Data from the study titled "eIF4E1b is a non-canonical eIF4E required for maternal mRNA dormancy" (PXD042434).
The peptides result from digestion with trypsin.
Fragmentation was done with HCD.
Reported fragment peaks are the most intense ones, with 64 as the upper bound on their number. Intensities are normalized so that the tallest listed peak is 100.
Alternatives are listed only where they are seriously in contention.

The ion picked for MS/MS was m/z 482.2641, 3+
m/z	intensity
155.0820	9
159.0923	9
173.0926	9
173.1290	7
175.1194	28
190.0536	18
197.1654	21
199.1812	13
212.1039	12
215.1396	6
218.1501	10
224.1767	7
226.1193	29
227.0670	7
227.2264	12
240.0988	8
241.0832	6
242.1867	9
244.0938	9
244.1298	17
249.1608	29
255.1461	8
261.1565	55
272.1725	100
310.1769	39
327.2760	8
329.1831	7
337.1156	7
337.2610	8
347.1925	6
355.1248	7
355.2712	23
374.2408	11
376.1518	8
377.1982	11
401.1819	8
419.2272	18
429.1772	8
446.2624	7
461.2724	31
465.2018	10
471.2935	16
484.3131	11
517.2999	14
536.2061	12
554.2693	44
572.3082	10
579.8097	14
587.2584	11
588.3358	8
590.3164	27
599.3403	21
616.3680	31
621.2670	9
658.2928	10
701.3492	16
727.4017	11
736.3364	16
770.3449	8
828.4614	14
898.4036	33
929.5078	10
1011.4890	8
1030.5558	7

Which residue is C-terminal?
Residue: lysine (K).

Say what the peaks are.
261.16: y2 +NK
374.24: y3 +I
461.27: y4 +S
590.32: y5 +E
242.19: b2 +KI
355.27: b3 +I
484.31: b4 +E
599.34: b5 +D
727.40: b6 +Q
244.13: y2-NH3
572.31: y5-H2O
701.35: y6-NH3
224.18: b2-H2O
337.26: b3-H2O
419.23: b7-H2O^2
327.28: a3

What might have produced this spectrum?
KIIEDQQESINK
Estimated probability: 0.90

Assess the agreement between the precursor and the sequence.
We calculate m/z 482.2596, so the error is +9.4 ppm.